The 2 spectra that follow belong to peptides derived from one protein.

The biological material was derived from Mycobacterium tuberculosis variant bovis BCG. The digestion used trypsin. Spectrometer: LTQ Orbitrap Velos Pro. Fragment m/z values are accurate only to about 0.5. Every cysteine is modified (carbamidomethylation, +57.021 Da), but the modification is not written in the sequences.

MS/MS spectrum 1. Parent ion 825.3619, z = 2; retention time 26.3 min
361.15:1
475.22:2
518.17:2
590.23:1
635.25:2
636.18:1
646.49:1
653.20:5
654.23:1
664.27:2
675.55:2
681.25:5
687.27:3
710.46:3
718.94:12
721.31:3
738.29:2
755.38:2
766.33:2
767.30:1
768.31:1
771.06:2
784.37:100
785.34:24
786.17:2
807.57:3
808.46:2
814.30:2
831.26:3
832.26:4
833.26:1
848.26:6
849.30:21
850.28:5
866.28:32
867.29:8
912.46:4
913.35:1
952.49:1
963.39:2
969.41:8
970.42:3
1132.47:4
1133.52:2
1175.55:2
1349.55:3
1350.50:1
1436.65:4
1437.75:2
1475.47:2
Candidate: NVSGCYGQPPDNWR, near certain
Ion assignments: 361.15: y2, 475.22: y3, 590.23: y4, 687.27: y5, 784.37: y6, 912.46: y7, 969.41: y8, 1132.47: y9, 1349.55: y11, 1436.65: y12, 718.94: y12^2, 518.17: b5, 681.25: b6, 738.29: b7, 866.28: b8, 963.39: b9, 664.27: b6-NH3, 721.31: b7-NH3, 848.26: b8-H2O, 849.30: b8-NH3, 653.20: a6, 785.34: y6 13C, 850.28: b8-NH3 13C, 867.29: b8 13C, 913.35: y7 13C, 970.42: y8 13C, 1133.52: y9 13C, 1350.50: y11 13C, 1437.75: y12 13C

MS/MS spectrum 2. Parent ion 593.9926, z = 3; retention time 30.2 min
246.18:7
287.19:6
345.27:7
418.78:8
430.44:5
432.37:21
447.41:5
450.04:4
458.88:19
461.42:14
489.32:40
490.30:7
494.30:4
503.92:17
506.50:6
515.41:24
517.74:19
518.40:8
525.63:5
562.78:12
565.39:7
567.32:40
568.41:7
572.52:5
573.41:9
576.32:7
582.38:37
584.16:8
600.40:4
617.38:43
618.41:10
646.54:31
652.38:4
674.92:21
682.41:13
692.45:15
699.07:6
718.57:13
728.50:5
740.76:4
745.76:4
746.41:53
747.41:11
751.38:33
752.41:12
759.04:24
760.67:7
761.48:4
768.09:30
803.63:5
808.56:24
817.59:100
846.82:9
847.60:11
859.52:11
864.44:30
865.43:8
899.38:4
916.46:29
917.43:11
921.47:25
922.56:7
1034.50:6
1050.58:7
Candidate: GSIAHDAVIGLEQGSVVK, near certain
Ion assignments: 246.18: y2, 345.27: y3, 432.37: y4, 489.32: y5, 617.38: y6, 746.41: y7, 859.52: y8, 430.44: y8^2, 916.46: y9, 458.88: y9^2, 515.41: y10^2, 652.38: b7, 751.38: b8, 864.44: b9, 921.47: b10, 461.42: b10^2, 1034.50: b11, 517.74: b11^2, 582.38: b12^2, 646.54: b13^2, 674.92: b14^2, 718.57: b15^2, 768.09: b16^2, 817.59: b17^2, 573.41: b12-H2O^2, 759.04: b16-H2O^2, 808.56: b17-H2O^2, 490.30: y5 13C, 618.41: y6 13C, 747.41: y7 13C, 752.41: b8 13C, 865.43: b9 13C, 917.43: y9 13C, 922.56: b10 13C

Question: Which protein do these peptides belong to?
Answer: tRNA (adenine(58)-N(1))-methyltransferase TrmI (trmI, P9WFZ1).

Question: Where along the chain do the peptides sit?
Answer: GSIAHDAVIGLEQGSVVK (38-55), NVSGCYGQPPDNWR (143-156).

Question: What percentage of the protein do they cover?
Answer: That is 32 of 280 residues, so 11%.